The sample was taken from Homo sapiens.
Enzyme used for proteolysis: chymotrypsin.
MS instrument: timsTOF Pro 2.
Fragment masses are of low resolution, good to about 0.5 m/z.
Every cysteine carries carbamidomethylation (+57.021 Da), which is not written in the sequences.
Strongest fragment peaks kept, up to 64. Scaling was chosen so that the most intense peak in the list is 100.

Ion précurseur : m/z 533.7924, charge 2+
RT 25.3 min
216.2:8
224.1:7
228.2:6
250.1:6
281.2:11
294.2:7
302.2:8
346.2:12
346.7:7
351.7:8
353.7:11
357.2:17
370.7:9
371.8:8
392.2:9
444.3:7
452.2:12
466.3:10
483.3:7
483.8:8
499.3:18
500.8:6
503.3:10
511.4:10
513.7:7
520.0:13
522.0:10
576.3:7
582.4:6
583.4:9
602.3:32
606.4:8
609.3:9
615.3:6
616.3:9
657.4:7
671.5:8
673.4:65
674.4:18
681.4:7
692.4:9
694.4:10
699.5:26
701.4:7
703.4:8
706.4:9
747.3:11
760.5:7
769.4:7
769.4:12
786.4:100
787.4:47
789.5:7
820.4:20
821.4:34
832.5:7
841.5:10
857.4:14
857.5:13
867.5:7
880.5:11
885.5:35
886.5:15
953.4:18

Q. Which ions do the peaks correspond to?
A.
281.2,y2
346.7,y6^2
357.2,b4-18
503.3,b5
602.3,b6
673.4,b7
674.4,b7 M+1
692.4,y6
769.4,b8-17
786.4,b8
787.4,b8 M+1
857.5,a9
867.5,b9-18
880.5,y8
885.5,b9
886.5,b9 M+1

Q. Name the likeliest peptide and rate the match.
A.
1. DATSKVALVY	0.99

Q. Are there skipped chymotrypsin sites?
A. Cleavage was missed after L8, for a total of 1.

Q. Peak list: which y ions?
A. y2, y6 and y8.

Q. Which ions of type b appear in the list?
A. b5, b6, b7, b8 and b9.